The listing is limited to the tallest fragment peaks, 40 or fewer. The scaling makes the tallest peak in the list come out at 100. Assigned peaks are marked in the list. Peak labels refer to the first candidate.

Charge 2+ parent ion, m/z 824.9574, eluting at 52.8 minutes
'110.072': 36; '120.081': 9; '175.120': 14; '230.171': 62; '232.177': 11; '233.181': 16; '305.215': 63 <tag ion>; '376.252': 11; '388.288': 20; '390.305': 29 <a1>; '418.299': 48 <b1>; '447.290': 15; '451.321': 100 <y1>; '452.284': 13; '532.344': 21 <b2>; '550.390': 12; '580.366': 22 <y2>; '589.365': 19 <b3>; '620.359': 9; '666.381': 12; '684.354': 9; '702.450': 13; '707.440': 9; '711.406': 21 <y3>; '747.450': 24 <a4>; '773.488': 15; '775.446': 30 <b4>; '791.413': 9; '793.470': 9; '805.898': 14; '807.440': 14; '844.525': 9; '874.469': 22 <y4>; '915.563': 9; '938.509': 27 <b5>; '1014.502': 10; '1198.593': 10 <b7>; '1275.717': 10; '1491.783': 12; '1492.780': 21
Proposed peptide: [TMTpro]-LNGWYMEK[TMTpro] (99%)
Modifications: a TMTpro tag on the N-terminus and a TMTpro tag on K8 | Calculated mass: 1647.8940 Da | Precursor mass error: +3.8 ppm | Explained intensity: 52% | Protein: Proteasome adapter and scaffold protein ECM29 (Ecpas, Q6PDI5) | Protein positions: 1438-1445 | Measured neutral mass: 1647.900 Da

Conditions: Species of origin: Mus musculus. Proteolysis: trypsin. Acquired on Q Exactive HF with HCD.